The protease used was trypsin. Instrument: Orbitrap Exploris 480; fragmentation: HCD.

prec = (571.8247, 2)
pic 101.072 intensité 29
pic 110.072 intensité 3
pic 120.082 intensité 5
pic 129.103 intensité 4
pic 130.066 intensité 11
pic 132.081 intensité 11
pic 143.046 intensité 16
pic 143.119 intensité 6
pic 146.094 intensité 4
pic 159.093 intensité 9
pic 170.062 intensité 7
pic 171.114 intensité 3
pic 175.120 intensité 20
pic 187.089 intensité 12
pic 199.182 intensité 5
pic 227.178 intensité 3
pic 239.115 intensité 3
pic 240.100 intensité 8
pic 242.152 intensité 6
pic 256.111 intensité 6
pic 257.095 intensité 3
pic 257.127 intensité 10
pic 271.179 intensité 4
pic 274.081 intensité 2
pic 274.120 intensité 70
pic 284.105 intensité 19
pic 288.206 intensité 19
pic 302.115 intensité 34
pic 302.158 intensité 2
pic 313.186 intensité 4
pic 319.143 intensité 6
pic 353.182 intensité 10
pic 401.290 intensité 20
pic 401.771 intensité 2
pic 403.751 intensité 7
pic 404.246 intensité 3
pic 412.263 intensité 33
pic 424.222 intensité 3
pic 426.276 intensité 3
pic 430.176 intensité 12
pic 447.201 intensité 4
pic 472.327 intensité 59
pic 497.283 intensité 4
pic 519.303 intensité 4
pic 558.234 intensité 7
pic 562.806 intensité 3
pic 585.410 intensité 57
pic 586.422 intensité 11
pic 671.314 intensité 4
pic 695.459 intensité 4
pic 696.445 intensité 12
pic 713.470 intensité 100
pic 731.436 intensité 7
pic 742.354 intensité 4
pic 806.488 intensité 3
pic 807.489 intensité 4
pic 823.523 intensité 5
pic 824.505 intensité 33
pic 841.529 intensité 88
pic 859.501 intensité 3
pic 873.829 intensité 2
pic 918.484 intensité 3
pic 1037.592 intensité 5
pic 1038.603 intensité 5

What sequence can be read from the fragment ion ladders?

The precursor has m/z 571.8247 and charge 2+, which gives a neutral mass of 1141.635 Da.

y ladder (C-terminus first), start = water + proton (19.018):
y1 175.120: +156.102 = R
y2 288.206: +113.086 = L/I
y3 401.290: +113.084 = L/I
y4 472.327: +71.037 = A
y5 585.410: +113.083 = L/I
y6 713.470: +128.060 = Q
y7 841.529: +128.059 = Q
MH+ exceeds the last y ion by 301.11, corresponding to possibly D + W

The b series is read from the N-terminus and starts from a proton (1.007):
b2 302.115: +301.108 = possibly D + W
b3 430.176: +128.061 = Q
b4 558.234: +128.058 = Q
b5 671.314: +113.080 = L/I
b6 742.354: +71.040 = A
Mass difference, last b ion to MH+ minus H2O: 382.28 = an unassigned stretch

Partial sequence: (301.108 Da)QQLALLR. Any L could be I.

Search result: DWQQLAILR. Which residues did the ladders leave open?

301.108: DW, 301.106 by calculation
The whole peptide comes to 1141.624 Da, against 1141.635 measured.

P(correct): 0.99
Labelled peaks:
y6	713.47
y7	841.53
a2	274.12
y4	472.33
y5	585.41
b2	302.12
y7-NH3	824.51
imm. Q	101.07
y3	401.29
y1	175.12
b2-H2O	284.11
y2	288.21
b3	430.18
y6-NH3	696.45
internal QQ	257.13
imm. W	159.09
b4	558.23
internal QL	242.15
internal IL-CO	199.18
y2-NH3	271.18
internal QLA	313.19
b6	742.35
b5	671.31
internal QLAI	426.28
internal IL	227.18